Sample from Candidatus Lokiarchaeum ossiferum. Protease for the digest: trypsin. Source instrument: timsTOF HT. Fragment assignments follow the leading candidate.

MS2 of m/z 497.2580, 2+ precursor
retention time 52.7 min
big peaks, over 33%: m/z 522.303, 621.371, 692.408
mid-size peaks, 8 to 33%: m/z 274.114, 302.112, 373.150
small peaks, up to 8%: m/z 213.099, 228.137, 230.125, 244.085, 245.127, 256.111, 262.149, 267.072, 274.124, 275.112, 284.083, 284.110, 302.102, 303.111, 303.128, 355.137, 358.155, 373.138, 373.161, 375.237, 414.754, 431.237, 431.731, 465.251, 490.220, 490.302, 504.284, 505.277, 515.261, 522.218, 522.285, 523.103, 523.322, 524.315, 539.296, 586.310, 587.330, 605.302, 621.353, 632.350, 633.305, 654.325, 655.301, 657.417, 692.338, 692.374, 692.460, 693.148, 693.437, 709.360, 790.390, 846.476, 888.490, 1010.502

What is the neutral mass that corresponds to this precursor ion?
992.501 Da, i.e. (m/z − 1.00728) × 2.

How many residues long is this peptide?
It contains 8 residues.

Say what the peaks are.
{"y6": 692.408, "y5": 621.371, "y4": 522.303, "b3": 373.150, "b2": 302.112, "b3-18": 355.137, "y2": 262.149, "y7-17^2": 431.237, "y2-17": 245.127, "y3": 375.237, "y4-17": 505.277}

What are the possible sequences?
DWAVFLSR (99%)